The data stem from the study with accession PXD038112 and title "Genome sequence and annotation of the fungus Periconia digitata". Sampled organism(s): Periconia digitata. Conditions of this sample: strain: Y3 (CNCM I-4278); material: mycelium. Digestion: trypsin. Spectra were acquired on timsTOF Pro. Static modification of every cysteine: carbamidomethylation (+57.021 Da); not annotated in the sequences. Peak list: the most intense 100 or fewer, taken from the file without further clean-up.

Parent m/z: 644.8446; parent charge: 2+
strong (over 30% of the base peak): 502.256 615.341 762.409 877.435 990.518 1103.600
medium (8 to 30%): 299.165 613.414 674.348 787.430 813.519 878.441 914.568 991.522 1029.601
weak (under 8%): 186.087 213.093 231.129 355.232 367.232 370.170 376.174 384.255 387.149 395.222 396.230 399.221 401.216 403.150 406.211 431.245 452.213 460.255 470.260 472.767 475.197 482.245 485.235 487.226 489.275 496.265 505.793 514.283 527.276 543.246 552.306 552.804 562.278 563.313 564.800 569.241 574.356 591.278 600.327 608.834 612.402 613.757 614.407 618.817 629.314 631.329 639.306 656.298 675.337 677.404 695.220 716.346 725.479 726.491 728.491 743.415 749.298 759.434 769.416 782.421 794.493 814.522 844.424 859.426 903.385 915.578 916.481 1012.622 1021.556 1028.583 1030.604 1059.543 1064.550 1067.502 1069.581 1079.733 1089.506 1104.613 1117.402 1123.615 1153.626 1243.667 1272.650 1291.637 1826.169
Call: GQLLDFLPETR
Confidence: very strong, 99%
Close rivals: -
PTMs: none | Chemical formula: C58H93N15O18 | Monoisotopic mass: 1287.6823 Da | Mass error: -5.9 ppm | Matched intensity: 65% | Bonds covered: 6 of 10 | From protein: Malate synthase (PDIGIT_LOCUS1138, A0A9W4XGX4) | Protein positions: 62-72 | Precursor neutral mass: 1287.675 Da | Residues whose order the peaks leave open: G1-Q2, P8-R11
Labelled peaks: {"502.26": "y4", "615.34": "y5", "762.41": "y6", "877.44": "y7", "990.52": "y8", "1103.60": "y9", "552.31": "y9²⁺", "186.09": "b2", "527.28": "b5", "674.35": "b6", "787.43": "b7", "485.24": "y4-NH3", "859.43": "y7-H2O", "395.22": "b4-NH3", "769.42": "b7-H2O", "759.43": "a7", "355.23": "QLL internal", "470.26": "QLLD internal", "878.44": "y7 isotope", "991.52": "y8 isotope", "1104.61": "y9 isotope"}